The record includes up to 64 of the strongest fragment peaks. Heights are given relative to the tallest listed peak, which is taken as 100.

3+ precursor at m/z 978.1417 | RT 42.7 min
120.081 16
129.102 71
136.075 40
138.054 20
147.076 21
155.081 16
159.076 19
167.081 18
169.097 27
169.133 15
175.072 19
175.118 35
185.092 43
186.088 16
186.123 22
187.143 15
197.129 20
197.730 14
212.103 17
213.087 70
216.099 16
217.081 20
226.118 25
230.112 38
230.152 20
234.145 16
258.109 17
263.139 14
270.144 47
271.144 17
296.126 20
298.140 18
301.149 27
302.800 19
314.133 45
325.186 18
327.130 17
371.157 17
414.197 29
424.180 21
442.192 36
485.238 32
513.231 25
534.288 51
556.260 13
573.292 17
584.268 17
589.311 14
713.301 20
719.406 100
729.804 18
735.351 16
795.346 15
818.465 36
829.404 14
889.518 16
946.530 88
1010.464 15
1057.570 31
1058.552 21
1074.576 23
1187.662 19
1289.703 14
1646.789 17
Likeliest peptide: SSLPDTGAAAESEANENTLQGAVGKTQASK
Confidence in the match: highly likely
Could also be: n/a
Explained intensity: 46%
Bond coverage: 9 of 29
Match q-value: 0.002
Neutral mass: 2931.403 Da
Termini: one end was not made by the enzyme
Peak identities: 129.102 [y1-H2O] | 147.076 [a2] | 175.072 [b2] | 212.103 [internal TGA-H2O] | 230.112 [internal TGA] | 234.145 [y2] | 270.144 [b3-H2O] | 296.126 [internal PDT-H2O] | 301.149 [internal TQA] | 314.133 [internal PDT] | 371.157 [internal PDTG] | 442.192 [internal PDTGA] | 513.231 [internal PDTGAA] | 534.288 [y5] | 719.406 [y7] | 818.465 [y8] | 889.518 [y9] | 946.530 [y10] | 1057.570 [y11-NH3] | 1074.576 [y11] | 1187.662 [y12]

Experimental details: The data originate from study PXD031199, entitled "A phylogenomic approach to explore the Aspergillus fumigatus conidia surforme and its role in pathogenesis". Recorded for this sample: material: conidial surface peptides (trypsin shaving); medium: potato dextrose agar. Proteolysis was carried out with trypsin. Mass spectrometer used: Q Exactive HF.